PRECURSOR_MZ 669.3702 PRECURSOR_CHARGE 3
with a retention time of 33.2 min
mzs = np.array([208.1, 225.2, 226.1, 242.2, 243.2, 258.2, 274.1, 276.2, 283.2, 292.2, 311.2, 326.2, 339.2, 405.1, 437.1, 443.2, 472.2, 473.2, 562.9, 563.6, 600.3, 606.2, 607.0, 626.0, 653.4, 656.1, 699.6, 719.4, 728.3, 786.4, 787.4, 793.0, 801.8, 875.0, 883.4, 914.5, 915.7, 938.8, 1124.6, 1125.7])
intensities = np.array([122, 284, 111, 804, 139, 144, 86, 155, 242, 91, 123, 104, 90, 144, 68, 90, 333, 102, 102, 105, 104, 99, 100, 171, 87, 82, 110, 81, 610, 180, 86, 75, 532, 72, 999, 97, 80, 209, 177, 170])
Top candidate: LQYFGSVSPIKGEKPVEK (confidence 0.99)
Elemental formula: C93H148N22O27 | Mass error: +0.2 ppm | Bond coverage: 12 of 17 | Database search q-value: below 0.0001 | Protein match: GTP cyclohydrolase FolE2 (folE2, P94398) | Protein positions: 14-31 | Observed mass: 2005.089 Da | Residues the ladder does not order: L1-Q2, P9-I10, G12-E13, P15-V16, E17-K18
Marked peaks:
b2-NH3 225.2
b2 242.2
y2-H2O 258.2
y2 276.2
b3 405.1
y4 472.2
y4 iso1 473.2
y10²⁺ 562.9
y5 600.3
y11²⁺ 606.2
y12²⁺ 656.1
y13²⁺ 699.6
y14²⁺ 728.3
y7 786.4
y7 iso1 787.4
y15²⁺ 801.8
y16-NH3²⁺ 875.0
y16²⁺ 883.4
y8 914.5
y10 1124.6

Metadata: Sample organism: Bacillus subtilis subsp. subtilis NCIB 3610 = ATCC 6051 = DSM 10. The proteins were cleaved with trypsin. The fragments were produced by HCD. Fragment m/z values are accurate only to about 0.5.